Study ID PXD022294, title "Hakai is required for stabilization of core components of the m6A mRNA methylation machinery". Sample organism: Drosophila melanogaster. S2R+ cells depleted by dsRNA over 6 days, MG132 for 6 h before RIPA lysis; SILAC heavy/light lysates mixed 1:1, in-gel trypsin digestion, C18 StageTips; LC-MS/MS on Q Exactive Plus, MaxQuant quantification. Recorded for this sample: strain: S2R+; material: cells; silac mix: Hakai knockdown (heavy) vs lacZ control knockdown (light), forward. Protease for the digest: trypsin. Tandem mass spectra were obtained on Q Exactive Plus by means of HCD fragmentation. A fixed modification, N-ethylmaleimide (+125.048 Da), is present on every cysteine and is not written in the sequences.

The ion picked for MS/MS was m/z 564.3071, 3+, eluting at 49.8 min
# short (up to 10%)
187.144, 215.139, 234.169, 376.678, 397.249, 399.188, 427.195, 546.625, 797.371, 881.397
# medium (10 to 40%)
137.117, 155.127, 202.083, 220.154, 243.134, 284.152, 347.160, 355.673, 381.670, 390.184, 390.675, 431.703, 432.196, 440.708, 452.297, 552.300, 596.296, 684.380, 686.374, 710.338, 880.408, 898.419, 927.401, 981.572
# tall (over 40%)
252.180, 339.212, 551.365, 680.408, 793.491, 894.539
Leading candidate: M(ox)K(+8)PTNNSTLEVISPK(+8) (99%)
Mods: oxidation on M1, a heavy SILAC label on K2 and a heavy SILAC label on K15 | Chemical formula: C59[13C]12H123N15[15N]4O25S | Calculated monoisotopic mass: 1689.8942 Da | Bonds covered: 11 of 14 | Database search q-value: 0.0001 | Source protein: Inositol-3-phosphate synthase (Inos, O97477) | Location: 1-15 | Taxon: Drosophila melanogaster | Observed mass: 1689.899 Da
Interpreted peaks:
- 137.117: y1-H2O
- 155.127: y1
- 187.144: TL-CO internal
- 202.083: NS internal
- 215.139: TL internal
- 220.154: b2-CH4SO
- 234.169: y2-H2O
- 243.134: LE internal
- 252.180: y2
- 284.152: b2
- 339.212: y3
- 347.160: b6-NH3++
- 355.673: b6++
- 390.184: b7-H2O++
- 390.675: b7-NH3++
- 397.249: y7++
- 399.188: b7++
- 427.195: PTNN internal
- 440.708: b8-H2O++
- 452.297: y4
- 551.365: y5
- 596.296: b5
- 680.408: y6
- 710.338: b6
- 793.491: y7
- 797.371: b7
- 880.408: b8-H2O
- 881.397: b8-NH3
- 894.539: y8
- 898.419: b8
- 981.572: y9